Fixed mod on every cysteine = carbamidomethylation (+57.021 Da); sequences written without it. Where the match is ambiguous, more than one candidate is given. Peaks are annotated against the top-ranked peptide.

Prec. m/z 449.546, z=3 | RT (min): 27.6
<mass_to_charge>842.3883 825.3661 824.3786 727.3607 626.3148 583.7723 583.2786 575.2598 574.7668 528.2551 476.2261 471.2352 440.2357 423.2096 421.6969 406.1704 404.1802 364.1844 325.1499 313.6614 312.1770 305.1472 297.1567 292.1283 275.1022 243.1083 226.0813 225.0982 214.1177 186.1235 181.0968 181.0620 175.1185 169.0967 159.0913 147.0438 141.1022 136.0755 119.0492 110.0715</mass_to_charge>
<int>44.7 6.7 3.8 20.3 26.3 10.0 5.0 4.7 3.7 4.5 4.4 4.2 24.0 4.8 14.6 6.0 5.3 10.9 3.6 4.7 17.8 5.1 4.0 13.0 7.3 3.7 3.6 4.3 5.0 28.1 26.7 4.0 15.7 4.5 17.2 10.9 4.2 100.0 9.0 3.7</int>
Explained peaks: y1 +R 175.1185, y2 +H 312.1770, y3 +Q 440.2357, y4 +W 626.3148, y4^2 313.6614, y5 +T 727.3607, y5^2 364.1844, y6 +N(+0.98) 842.3883, y6^2 421.6969, y7^2 +V 471.2352, y8^2 +N 528.2551, b2 +YQ 292.1283, b3 +N 406.1704, y3-NH3 423.2096, y4-NH3^2 305.1472, y6-H2O 824.3786, y6-NH3 825.3661, y9-H2O^2 583.2786, y9-NH3^2 583.7723, b2-NH3 275.1022, int NV-CO 186.1235, int NV 214.1177, int QN 243.1083, immonium H 110.0715, immonium Y 136.0755, immonium W 159.0913
Best candidate: YQNVN(+0.98)TWQHR - 99%
Share of listed intensity explained: 81% | Cleavages seen: 8 of 9 | Taxon: Homo sapiens | Measured neutral mass: 1345.616 Da

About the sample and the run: This one is from Homo sapiens. Protease: trypsin. These are HCD spectra.